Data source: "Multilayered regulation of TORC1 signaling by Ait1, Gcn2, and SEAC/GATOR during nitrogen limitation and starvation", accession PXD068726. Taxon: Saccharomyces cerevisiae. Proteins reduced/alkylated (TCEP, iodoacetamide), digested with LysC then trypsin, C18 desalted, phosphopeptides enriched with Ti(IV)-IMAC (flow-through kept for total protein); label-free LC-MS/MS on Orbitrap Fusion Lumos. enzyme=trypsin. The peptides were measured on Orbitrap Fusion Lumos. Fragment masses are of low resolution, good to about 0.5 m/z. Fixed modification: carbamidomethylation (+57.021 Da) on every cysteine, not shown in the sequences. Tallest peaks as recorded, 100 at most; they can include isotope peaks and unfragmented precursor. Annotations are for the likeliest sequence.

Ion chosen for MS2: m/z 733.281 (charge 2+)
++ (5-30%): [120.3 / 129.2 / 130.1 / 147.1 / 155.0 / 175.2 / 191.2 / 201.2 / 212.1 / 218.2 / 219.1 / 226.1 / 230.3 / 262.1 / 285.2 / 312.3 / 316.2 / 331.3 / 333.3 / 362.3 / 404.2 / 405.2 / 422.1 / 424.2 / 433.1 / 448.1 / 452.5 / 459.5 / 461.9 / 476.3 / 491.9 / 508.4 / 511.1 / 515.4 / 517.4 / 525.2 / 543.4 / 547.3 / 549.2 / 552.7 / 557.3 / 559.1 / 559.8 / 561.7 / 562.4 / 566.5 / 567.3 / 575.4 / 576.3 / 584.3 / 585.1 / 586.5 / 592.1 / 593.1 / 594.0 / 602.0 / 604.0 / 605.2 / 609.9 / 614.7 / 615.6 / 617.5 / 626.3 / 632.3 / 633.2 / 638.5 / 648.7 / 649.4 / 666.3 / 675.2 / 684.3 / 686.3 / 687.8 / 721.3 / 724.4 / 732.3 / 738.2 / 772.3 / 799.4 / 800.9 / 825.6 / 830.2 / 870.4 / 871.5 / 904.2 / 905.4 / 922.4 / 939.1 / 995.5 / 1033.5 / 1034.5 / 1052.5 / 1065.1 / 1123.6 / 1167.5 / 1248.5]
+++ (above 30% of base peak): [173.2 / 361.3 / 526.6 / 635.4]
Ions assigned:
129.2  y(1)-H2O
147.1  y(1)
191.2  a(2)
201.2  b(2)-H2O or y(2)-NH3
218.2  y(2)
219.1  b(2)
331.3  y(3)
461.9  b(9)-H3PO4²⁺
515.4  y(5)-H3PO4
549.2  b(6)
684.3  precursor-H3PO4²⁺
686.3  b(7)
724.4  precursor-H2O²⁺
922.4  b(9)-H3PO4
1248.5  b(11)
Rank 1: FAEGSGHS(+79.97)S(+79.97)DLAK (favoured); FAEGS(+79.97)GHSS(+79.97)DLAK (outside chance)
Too few site-determining ions to place the modification firmly.
Taxon: Saccharomyces cerevisiae